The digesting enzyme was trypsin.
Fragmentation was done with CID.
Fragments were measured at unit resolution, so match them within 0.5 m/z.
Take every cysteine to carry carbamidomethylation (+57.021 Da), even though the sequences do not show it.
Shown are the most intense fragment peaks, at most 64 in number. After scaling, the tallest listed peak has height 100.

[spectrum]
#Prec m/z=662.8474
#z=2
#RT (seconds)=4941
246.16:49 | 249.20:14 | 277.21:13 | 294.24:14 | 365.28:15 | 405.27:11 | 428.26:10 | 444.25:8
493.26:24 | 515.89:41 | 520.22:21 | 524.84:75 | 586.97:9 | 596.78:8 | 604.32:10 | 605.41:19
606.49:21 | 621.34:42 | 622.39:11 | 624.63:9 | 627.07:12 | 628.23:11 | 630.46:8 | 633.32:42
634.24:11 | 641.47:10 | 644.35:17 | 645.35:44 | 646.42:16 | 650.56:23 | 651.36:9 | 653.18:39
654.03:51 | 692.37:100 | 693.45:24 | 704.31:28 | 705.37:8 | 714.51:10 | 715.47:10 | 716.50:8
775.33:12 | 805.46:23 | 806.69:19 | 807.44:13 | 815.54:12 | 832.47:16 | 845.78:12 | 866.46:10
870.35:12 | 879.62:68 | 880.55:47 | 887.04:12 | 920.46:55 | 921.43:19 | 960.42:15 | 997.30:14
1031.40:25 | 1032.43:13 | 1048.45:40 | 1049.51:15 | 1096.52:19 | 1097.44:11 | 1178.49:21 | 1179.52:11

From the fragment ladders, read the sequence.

The precursor's neutral mass is 1323.680 Da, given m/z 662.8474 and charge 2+.

The y series is read from the C-terminus and starts from water plus a proton (19.018):
y2 294.24: +275.22 = perhaps C(+57.02) + D, or F + K/Q, or K/Q + M(+15.99) (order unknown)
y3 365.28: +71.04 = A
y4 493.26: +127.98 = K/Q
y5 621.34: +128.08 = K/Q
y6 692.37: +71.03 = A
y7 805.46: +113.09 = L/I
y8 920.46: +115.00 = D
y9 1048.45: +127.99 = K/Q
Delta mass, final y ion to intact peptide (MH+): 276.24 = perhaps E + F, or E + M(+15.99), or L/I + Y (order unknown)

b series | from N-terminus | start H+ (1.007):
b2 277.21: +276.20 = perhaps E + F, or E + M(+15.99), or L/I + Y (order unknown)
b3 405.27: +128.06 = K/Q
b4 520.22: +114.95 = D
b5 633.32: +113.10 = L/I
b6 704.31: +70.99 = A
b7 832.47: +128.16 = K/Q
b8 960.42: +127.95 = K/Q
b9 1031.40: +70.98 = A
b10 1178.49: +147.09 = F
From the final b ion to the whole peptide (MH+ minus water): 128.19 = K/Q

Partial sequence: {276.20}(K/Q)DLA(K/Q)(K/Q)AF(K/Q). Each L may be isoleucine.

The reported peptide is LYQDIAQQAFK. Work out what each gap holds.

276.20: LY, 276.147 by calculation
Whole peptide: calculated 1323.682 Da, measured 1323.680.

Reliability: confident, 99%
Ions assigned: 249.20 a_2+, 277.21 b_2+, 294.24 y_2+, 365.28 y_3+, 405.27 b_3+, 493.26 y_4+, 520.22 b_4+, 524.84 y_9++, 604.32 y_5-NH3+, 606.49 y_10++, 621.34 y_5+, 622.39 y_5+ M+1, 633.32 b_5+, 634.24 b_5+ M+1, 654.03 parent-H2O++, 692.37 y_6+, 693.45 y_6+ M+1, 704.31 b_6+, 705.37 b_6+ M+1, 805.46 y_7+, 832.47 b_7+, 920.46 y_8+, 921.43 y_8+ M+1, 960.42 b_8+, 1031.40 b_9+, 1032.43 b_9+ M+1, 1048.45 y_9+, 1049.51 y_9+ M+1, 1178.49 b_10+, 1179.52 b_10+ M+1